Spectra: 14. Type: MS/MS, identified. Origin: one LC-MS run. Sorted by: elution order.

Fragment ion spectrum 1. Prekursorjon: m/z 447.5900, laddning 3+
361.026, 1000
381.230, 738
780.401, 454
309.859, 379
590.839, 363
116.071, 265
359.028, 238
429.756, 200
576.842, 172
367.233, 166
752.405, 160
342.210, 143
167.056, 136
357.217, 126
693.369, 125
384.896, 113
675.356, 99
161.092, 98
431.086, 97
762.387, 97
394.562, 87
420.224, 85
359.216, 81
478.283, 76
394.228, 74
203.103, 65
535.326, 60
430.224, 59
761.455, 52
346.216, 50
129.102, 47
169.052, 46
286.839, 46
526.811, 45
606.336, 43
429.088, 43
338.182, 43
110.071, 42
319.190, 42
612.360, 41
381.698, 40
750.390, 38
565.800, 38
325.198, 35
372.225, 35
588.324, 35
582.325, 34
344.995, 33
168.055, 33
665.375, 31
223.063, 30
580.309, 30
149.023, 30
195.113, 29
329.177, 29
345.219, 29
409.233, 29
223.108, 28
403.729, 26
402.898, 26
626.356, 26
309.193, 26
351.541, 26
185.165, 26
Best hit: RPRITHPPPQAA (very strong, 99%)
PTMs: none
Formula: C59H97N21O15
Calculated mass: 1339.7473 Da
Explained intensity: 26%
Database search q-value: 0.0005
Peak identities: b6++ 381.23 | b10++ 590.84 | b7++ 429.76 | y2+ 161.09 | int PPPQ 420.22 | b8++ 478.28 | b6+ 761.46 | b9++ 526.81 | immonium H 110.07 | b6-H2O++ 372.23 | b10-NH3++ 582.33 | y6+ 580.31 | b11++ 626.36

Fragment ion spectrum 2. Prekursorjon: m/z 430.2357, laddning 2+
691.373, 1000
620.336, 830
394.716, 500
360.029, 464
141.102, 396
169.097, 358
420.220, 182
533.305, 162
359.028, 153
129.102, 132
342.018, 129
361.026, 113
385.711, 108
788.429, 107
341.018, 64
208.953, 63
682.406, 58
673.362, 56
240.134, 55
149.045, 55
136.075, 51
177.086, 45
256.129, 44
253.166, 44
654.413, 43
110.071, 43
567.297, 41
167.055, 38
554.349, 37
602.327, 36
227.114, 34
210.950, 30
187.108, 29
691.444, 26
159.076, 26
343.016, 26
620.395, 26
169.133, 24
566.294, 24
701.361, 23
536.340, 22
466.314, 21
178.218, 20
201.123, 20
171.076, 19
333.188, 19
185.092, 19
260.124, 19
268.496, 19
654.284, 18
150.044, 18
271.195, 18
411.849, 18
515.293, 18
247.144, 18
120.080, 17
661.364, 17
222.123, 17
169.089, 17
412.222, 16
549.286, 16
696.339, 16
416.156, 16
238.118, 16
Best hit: APASLSRSA (very strong, 99%)
PTMs: none
Formula: C35H62N12O13
Calculated mass: 858.4559 Da
Explained intensity: 65%
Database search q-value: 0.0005
Peak identities: y7+ 691.37 | y6+ 620.34 | y8++ 394.72 | a2+ 141.10 | b2+ 169.10 | y4+ 420.22 | y5+ 533.31 | b8++ 385.71 | y8+ 788.43 | y7-H2O+ 673.36 | b3+ 240.13 | y2+ 177.09 | int PAS 256.13 | y6-H2O+ 602.33 | y2-H2O+ 159.08 | int SL 201.12 | y3+ 333.19 | y5-H2O+ 515.29 | b3-H2O+ 222.12 | int PAS-H2O 238.12

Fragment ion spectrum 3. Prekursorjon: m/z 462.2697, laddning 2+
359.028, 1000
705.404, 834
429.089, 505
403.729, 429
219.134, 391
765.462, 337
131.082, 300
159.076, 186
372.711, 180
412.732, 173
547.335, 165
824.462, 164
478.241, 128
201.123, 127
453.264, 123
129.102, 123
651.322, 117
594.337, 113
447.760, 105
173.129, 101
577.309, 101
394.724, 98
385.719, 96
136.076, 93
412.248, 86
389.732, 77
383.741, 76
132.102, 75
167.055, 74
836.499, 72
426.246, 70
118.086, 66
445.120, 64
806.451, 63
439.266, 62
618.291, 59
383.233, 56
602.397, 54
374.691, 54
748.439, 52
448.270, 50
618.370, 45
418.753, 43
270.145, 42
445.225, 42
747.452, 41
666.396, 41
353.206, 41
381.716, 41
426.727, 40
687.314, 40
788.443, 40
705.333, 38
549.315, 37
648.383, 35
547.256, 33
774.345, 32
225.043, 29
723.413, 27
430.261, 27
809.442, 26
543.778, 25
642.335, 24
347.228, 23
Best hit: SAYRVKTV (very strong, 99%)
PTMs: none
Formula: C41H70N12O12
Calculated mass: 922.5236 Da
Explained intensity: 49%
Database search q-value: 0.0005
Peak identities: b6+ 705.40 | b7++ 403.73 | y2+ 219.13 | y6+ 765.46 | a2+ 131.08 | b2+ 159.08 | int YRVK 547.34 | b4+ 478.24 | y2-H2O+ 201.12 | parent-H2O++ 453.26 | b5+ 577.31 | b7-H2O++ 394.72 | immonium Y 136.08 | y7+ 836.50 | y1+ 118.09 | b7+ 806.45 | y6++ 383.23 | y5+ 602.40 | y6-NH3+ 748.44 | y7++ 418.75 | y6-H2O+ 747.45 | b6++ 353.21 | b7-H2O+ 788.44 | a5+ 549.32 | y3+ 347.23

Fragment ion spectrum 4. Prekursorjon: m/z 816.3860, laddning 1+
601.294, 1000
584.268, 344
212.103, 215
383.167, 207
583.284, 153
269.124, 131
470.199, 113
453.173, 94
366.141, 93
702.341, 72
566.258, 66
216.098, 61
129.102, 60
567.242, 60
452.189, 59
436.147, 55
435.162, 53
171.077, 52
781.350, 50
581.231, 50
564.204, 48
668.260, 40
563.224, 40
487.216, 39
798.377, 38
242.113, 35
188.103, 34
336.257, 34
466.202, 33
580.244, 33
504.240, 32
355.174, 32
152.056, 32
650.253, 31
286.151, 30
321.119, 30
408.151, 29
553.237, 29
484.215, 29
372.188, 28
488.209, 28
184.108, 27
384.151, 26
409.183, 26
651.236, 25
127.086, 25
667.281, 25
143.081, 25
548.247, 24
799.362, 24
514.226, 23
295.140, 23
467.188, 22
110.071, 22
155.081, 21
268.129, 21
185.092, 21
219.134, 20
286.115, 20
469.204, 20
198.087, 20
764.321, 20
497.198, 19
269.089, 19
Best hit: NTPNGNSL (very strong, 99%)
PTMs: none
Formula: C32H53N11O14
Calculated mass: 815.3773 Da
Explained intensity: 67%
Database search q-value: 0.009
Peak identities: y6+ 601.29 | y6-NH3+ 584.27 | int PN 212.10 | int PNGN 383.17 | y6-H2O+ 583.28 | int PNG 269.12 | int PNGNS 470.20 | y7+ 702.34 | b2+ 216.10 | b6-NH3+ 581.23 | b7-NH3+ 668.26 | y5-NH3+ 487.22 | parent-H2O+ 798.38 | a2+ 188.10 | b5-H2O+ 466.20 | b6-H2O+ 580.24 | y5+ 504.24 | b5+ 484.22 | y4-H2O+ 372.19 | int PN-CO 184.11 | b4-H2O+ 409.18 | b7-H2O+ 667.28 | parent-NH3+ 799.36 | b5-NH3+ 467.19 | y2+ 219.13 | int NGN 286.12

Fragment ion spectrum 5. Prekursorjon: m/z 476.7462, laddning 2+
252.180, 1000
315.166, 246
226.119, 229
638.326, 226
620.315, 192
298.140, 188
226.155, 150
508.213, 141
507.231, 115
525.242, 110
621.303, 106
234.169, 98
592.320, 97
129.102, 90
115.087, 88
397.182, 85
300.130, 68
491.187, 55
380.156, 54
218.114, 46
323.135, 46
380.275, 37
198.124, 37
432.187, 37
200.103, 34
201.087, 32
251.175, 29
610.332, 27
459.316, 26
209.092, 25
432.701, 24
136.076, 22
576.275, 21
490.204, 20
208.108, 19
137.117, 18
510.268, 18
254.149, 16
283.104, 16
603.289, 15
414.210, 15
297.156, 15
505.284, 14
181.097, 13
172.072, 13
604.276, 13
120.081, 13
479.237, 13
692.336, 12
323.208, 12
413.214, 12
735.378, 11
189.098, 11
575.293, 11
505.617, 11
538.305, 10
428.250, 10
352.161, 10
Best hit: QPNGQIPQA (very strong, 99%)
PTMs: none
Formula: C40H65N13O14
Calculated mass: 951.4774 Da
Explained intensity: 51%
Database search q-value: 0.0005
Peak identities: y3+ 315.17 | b2+ 226.12 | b6+ 638.33 | b6-H2O+ 620.32 | y3-NH3+ 298.14 | b5-NH3+ 508.21 | b5-H2O+ 507.23 | b5+ 525.24 | b6-NH3+ 621.30 | b4+ 397.18 | int NGQ 300.13 | b4-NH3+ 380.16 | y2+ 218.11 | b3-NH3+ 323.14 | a2+ 198.12 | y2-H2O+ 200.10 | y2-NH3+ 201.09 | a6+ 610.33 | b2-NH3+ 209.09 | b2-H2O+ 208.11 | int PNGQI 510.27 | y3-H2O+ 297.16 | int NG 172.07 | int NGQI 413.21 | b7+ 735.38 | y4+ 428.25

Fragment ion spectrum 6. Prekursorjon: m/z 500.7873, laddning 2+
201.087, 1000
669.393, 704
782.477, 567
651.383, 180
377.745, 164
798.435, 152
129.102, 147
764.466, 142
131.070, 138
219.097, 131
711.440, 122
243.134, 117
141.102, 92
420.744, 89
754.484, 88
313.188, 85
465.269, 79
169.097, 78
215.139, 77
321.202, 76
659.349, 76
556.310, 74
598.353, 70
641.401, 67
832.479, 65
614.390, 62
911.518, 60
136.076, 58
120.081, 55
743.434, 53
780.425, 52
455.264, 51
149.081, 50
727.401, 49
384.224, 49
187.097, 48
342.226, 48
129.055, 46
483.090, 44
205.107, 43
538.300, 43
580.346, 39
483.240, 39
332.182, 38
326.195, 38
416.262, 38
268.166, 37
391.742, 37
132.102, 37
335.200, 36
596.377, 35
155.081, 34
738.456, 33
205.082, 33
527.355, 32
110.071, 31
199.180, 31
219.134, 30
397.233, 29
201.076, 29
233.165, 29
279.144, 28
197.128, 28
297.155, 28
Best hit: APSKATLIEA (very strong, 99%)
PTMs: none
Formula: C44H77N11O15
Calculated mass: 999.5601 Da
Explained intensity: 65%
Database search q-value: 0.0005
Peak identities: y2-H2O+ 201.09 | b7+ 669.39 | b8+ 782.48 | b7-H2O+ 651.38 | b8-H2O+ 764.47 | y2+ 219.10 | int IE 243.13 | a2+ 141.10 | a8+ 754.48 | int PSK 313.19 | y9++ 465.27 | b2+ 169.10 | int TL 215.14 | b6+ 556.31 | int PSKATL 598.35 | a7+ 641.40 | y8+ 832.48 | b9+ 911.52 | b5+ 455.26 | b4+ 384.22 | b6-H2O+ 538.30 | y3+ 332.18 | b7-H2O++ 326.20 | b8++ 391.74 | b7++ 335.20 | int TL-H2O 197.13

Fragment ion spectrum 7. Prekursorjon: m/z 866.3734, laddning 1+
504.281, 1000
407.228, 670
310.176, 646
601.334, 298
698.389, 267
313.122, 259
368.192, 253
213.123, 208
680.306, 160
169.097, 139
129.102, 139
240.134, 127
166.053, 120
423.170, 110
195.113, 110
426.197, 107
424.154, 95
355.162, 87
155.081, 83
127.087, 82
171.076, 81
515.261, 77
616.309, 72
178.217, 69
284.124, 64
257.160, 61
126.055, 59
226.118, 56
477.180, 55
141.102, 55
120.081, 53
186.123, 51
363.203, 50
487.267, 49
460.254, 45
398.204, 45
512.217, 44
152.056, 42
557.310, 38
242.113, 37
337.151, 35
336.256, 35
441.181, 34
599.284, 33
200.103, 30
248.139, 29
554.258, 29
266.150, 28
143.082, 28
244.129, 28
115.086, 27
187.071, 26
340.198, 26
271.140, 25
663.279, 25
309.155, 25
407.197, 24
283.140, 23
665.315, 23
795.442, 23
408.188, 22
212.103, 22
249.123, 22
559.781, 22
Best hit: DAPAAQFM(ox) (very strong, 99%)
PTMs: oxidation on M8
Formula: C37H55N9O13S
Calculated mass: 865.3640 Da
Explained intensity: 20%
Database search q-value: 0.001
Peak identities: y2+ 313.12 | y6+ 680.31 | y1+ 166.05 | y3-H2O+ 423.17 | b5+ 426.20 | b4+ 355.16 | y6-CH4SO+ 616.31 | b3+ 284.12 | immonium F 120.08 | a5+ 398.20 | y4+ 512.22 | b4-H2O+ 337.15 | y3+ 441.18 | b6+ 554.26 | b2+ 187.07 | y6-NH3+ 663.28 | b5-H2O+ 408.19 | y2-CH4SO+ 249.12

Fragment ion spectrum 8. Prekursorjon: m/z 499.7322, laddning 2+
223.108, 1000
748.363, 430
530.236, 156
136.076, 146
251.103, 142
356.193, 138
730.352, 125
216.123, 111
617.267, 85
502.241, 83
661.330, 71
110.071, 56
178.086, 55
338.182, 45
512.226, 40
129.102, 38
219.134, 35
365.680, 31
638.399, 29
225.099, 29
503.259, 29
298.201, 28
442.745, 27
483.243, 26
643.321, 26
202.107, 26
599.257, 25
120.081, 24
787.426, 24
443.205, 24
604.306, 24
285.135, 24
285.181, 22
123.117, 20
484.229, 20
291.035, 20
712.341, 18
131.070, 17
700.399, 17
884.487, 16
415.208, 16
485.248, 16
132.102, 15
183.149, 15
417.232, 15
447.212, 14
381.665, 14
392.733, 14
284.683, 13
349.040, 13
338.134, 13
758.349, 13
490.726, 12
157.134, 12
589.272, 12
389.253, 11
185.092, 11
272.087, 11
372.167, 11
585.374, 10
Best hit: SYSGTFHSL (very strong, 99%)
PTMs: none
Formula: C45H63N11O15
Calculated mass: 997.4505 Da
Explained intensity: 70%
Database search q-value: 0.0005
Peak identities: a2+ 223.11 | y7+ 748.36 | immonium Y 136.08 | b2+ 251.10 | y3+ 356.19 | y7-H2O+ 730.35 | y6+ 661.33 | immonium H 110.07 | y3-H2O+ 338.18 | y2+ 219.13 | y7-H2O++ 365.68 | int HS 225.10 | y4+ 503.26 | y6-H2O+ 643.32 | immonium F 120.08 | int GTFH 443.21 | y5+ 604.31 | int FH 285.14 | y4-H2O+ 485.25 | y1+ 132.10 | y8-H2O++ 447.21 | b7-H2O++ 381.67 | b3+ 338.13 | parent-H2O++ 490.73 | int FHS 372.17

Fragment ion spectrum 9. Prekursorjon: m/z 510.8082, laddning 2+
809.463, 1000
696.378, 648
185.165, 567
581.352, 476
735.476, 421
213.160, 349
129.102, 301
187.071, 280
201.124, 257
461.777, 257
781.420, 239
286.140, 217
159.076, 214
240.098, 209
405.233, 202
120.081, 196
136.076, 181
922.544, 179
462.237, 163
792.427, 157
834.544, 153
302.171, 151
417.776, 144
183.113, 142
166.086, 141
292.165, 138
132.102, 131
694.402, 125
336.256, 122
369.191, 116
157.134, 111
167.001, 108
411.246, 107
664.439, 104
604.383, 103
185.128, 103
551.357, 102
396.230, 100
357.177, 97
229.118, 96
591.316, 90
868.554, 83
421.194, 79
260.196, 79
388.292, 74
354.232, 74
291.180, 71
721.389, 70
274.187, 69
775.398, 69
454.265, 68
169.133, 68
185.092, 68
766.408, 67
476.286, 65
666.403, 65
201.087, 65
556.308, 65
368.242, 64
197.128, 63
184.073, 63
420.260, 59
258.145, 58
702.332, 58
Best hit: DAVALYKKI (very strong, 99%)
PTMs: none
Formula: C48H81N11O13
Calculated mass: 1019.6015 Da
Explained intensity: 23%
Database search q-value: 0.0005
Peak identities: y6+ 735.48 | b2+ 187.07 | b3+ 286.14 | a2+ 159.08 | immonium Y 136.08 | y7+ 834.54 | y7++ 417.78 | y1+ 132.10 | y5+ 664.44 | y4+ 551.36 | b4+ 357.18 | y2+ 260.20 | y3+ 388.29 | int ALYK 476.29 | y6++ 368.24 | int YKK 420.26 | a3+ 258.15

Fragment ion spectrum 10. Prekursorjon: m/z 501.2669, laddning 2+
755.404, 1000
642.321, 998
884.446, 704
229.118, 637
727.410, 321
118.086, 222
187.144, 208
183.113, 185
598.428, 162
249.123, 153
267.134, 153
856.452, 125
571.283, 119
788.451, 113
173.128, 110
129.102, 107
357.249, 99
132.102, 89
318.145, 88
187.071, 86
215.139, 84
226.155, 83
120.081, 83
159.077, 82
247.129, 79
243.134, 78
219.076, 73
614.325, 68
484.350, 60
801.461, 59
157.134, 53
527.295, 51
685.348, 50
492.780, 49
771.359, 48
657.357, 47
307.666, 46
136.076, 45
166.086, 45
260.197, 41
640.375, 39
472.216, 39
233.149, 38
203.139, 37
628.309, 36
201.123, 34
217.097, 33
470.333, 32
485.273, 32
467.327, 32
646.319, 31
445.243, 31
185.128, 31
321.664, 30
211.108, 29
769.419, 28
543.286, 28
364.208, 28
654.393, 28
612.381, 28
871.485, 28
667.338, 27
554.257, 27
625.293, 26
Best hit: DAREVAIEV (very strong, 99%)
PTMs: none
Formula: C42H72N12O16
Calculated mass: 1000.5189 Da
Explained intensity: 63%
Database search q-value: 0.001
Peak identities: b7+ 755.40 | b6+ 642.32 | b8+ 884.45 | y2-H2O+ 229.12 | a7+ 727.41 | y1+ 118.09 | a8+ 856.45 | b5+ 571.28 | b2+ 187.07 | int IE-CO 215.14 | a2+ 159.08 | y2+ 247.13 | int IE 243.13 | a6+ 614.33 | int AI-CO 157.13 | b4+ 472.22 | int AI 185.13 | b6++ 321.66 | a5+ 543.29 | b5-NH3+ 554.26 | b6-NH3+ 625.29

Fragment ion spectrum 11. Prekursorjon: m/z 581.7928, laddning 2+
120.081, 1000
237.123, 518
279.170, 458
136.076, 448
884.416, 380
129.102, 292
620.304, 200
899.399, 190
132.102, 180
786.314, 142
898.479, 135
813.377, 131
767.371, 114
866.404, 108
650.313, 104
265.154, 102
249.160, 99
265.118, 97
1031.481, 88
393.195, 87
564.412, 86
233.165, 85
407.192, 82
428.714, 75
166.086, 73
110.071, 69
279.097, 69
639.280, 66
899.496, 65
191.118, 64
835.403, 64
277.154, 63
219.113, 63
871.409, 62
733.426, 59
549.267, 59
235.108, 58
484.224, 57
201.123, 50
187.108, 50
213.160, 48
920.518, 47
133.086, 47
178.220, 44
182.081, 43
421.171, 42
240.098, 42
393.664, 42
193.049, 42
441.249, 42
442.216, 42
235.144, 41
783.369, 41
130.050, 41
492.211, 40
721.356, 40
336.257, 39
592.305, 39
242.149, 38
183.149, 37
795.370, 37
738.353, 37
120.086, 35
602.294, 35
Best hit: TYKEQYAFL (very strong, 99%)
PTMs: none
Formula: C56H79N11O16
Calculated mass: 1161.5706 Da
Explained intensity: 55%
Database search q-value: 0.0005
Peak identities: immonium F 120.08 | a2+ 237.12 | y2+ 279.17 | immonium Y 136.08 | b7+ 884.42 | y1+ 132.10 | b6+ 813.38 | b7-H2O+ 866.40 | b5+ 650.31 | b2+ 265.12 | b8+ 1031.48 | b6++ 407.19 | int AF-CO 191.12 | int AF 219.11 | int YKEQ 549.27 | int YA 235.11 | int EQY 421.17 | int EQYA 492.21 | b6-H2O+ 795.37

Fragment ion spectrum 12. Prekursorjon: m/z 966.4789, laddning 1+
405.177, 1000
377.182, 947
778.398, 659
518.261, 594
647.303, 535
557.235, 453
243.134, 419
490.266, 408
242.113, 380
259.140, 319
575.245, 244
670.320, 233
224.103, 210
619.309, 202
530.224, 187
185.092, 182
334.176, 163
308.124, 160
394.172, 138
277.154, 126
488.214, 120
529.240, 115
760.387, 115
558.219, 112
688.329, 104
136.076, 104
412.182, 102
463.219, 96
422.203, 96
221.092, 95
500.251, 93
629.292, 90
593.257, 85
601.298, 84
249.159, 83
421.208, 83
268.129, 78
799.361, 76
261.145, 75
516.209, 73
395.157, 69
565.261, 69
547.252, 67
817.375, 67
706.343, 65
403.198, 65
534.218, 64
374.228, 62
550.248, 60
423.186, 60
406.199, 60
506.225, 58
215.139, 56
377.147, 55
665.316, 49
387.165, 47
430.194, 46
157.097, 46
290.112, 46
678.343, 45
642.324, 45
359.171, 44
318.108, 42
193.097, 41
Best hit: STPSGYLEL (very strong, 98%)
PTMs: none
Formula: C43H67N9O16
Calculated mass: 965.4706 Da
Explained intensity: 21%
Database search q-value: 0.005
Peak identities: y7+ 778.40 | y2-H2O+ 243.13 | b6-H2O+ 575.25 | y7-H2O+ 760.39 | b7-H2O+ 688.33 | immonium Y 136.08 | b5-H2O+ 412.18 | b6+ 593.26 | y2+ 261.15 | a6+ 565.26 | b8-H2O+ 817.38 | b7+ 706.34 | y3+ 374.23 | b5+ 430.19 | a7+ 678.34

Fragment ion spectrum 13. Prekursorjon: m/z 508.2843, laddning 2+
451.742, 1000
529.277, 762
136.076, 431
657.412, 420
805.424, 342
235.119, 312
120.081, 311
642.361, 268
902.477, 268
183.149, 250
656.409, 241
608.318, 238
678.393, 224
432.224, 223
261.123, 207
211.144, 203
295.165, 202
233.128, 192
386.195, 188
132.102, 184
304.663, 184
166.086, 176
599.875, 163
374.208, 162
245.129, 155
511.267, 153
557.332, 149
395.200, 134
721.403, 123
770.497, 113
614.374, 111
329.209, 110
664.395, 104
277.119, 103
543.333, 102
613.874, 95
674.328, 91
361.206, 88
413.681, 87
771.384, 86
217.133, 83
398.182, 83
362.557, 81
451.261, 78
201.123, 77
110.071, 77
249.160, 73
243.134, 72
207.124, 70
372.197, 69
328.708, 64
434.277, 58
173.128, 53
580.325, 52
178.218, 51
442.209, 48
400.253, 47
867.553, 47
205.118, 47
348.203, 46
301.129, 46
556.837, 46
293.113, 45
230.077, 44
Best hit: LPYLPHYI (very strong, 99%)
PTMs: none
Formula: C52H74N10O11
Calculated mass: 1014.5539 Da
Explained intensity: 58%
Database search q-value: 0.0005
Peak identities: y7++ 451.74 | y4+ 529.28 | immonium Y 136.08 | y6+ 805.42 | int PH 235.12 | y5+ 642.36 | y7+ 902.48 | a2+ 183.15 | int PYLPH 608.32 | y3+ 432.22 | int PY 261.12 | b2+ 211.14 | y2+ 295.17 | int PY-CO 233.13 | y1+ 132.10 | b3+ 374.21 | y4-H2O+ 511.27 | b6+ 721.40 | b6++ 361.21 | int PYLPHY 771.38 | int PHY 398.18 | immonium H 110.07 | int PH-CO 207.12 | int LPH 348.20 | int HY 301.13

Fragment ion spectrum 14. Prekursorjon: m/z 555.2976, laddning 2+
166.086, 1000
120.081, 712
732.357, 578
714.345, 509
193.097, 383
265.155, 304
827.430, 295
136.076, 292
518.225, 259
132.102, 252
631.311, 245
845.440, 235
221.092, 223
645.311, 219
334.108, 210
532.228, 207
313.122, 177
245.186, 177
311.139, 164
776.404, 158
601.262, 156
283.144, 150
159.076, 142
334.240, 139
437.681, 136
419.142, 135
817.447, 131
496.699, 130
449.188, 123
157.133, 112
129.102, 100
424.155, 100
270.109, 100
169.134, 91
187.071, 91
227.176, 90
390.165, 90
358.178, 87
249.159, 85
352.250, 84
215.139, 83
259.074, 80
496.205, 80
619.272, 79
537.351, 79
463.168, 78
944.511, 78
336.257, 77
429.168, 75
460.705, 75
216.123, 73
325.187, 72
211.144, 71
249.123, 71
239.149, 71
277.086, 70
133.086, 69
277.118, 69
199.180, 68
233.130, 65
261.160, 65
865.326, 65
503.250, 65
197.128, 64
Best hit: LPYEQTIVF (very strong, 99%)
PTMs: none
Formula: C54H80N10O15
Calculated mass: 1108.5805 Da
Explained intensity: 48%
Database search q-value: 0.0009
Peak identities: y1+ 166.09 | immonium F 120.08 | b6+ 732.36 | b6-H2O+ 714.35 | y2+ 265.16 | b7-H2O+ 827.43 | immonium Y 136.08 | int PYEQ 518.23 | b5+ 631.31 | b7+ 845.44 | a7+ 817.45 | int PYE 390.17 | int TI 215.14 | int PYEQT 619.27 | b8+ 944.51 | b2+ 211.14 | b4+ 503.25 | int TI-H2O 197.13

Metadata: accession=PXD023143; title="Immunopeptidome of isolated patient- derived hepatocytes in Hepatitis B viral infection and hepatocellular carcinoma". The material is from Homo sapiens. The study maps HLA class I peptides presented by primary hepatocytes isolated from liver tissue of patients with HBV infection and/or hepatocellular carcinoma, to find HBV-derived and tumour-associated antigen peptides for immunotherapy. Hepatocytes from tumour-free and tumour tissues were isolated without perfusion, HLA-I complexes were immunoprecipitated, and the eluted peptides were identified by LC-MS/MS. Experimental condition: extract: HLA-I bound peptides (immunoprecipitation). These are peptides measured without any protease digest. Instrument used: Orbitrap Fusion Lumos. Fragmentation used: HCD.